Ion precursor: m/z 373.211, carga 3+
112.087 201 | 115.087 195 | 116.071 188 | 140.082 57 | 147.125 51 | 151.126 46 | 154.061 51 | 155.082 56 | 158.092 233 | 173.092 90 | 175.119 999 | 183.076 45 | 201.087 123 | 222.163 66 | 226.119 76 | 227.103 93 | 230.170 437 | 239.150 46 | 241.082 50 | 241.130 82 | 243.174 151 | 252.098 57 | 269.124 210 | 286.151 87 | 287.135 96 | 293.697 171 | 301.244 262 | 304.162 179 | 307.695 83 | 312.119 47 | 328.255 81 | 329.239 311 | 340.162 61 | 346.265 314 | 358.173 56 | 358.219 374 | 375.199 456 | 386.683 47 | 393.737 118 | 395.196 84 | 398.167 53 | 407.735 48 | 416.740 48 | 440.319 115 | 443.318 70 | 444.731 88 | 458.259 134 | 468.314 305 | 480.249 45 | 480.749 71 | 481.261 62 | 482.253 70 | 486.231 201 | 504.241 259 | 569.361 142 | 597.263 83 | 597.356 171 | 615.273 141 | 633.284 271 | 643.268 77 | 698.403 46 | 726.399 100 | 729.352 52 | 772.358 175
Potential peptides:
- (+229.16)-VREEAER [0.99]
Molecular formula: C43[13C]4H81N14[15N]O16
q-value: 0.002
Taxon: Homo sapiens
Precursor neutral mass: 1116.611 Da
Order not shown by the fragments: none
Fragment annotation: 112.087 [Imm-R-NH3], 158.092 [y_1-NH3], 173.092 [EA-CO internal], 175.119 [y_1], 183.076 [EA-H2O internal], 201.087 [EA internal], 230.170 [cleaved tag], 243.174 [b_2++], 286.151 [y_2-H2O], 287.135 [y_2-NH3], 301.244 [a_1], 304.162 [y_2], 307.695 [b_3++], 329.239 [b_1], 358.173 [y_3-NH3], 375.199 [y_3], 386.683 [y_6-NH3++], 395.196 [y_6++], 407.735 [b_5++], 468.314 [b_2-NH3], 486.231 [y_4-H2O], 504.241 [y_4], 597.356 [b_3-NH3], 615.273 [y_5-H2O], 633.284 [y_5], 726.399 [b_4-NH3], 772.358 [y_6-NH3]

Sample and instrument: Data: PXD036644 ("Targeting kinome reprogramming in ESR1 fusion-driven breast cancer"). The study's record names Homo sapiens and Mus musculus. The sample: material: patient-derived xenograft tumor; clinical group: ER-positive breast cancer; fraction: 05. Protein cleavage by trypsin. The mass spectrometer used was LTQ Orbitrap, with HCD as the fragmentation method.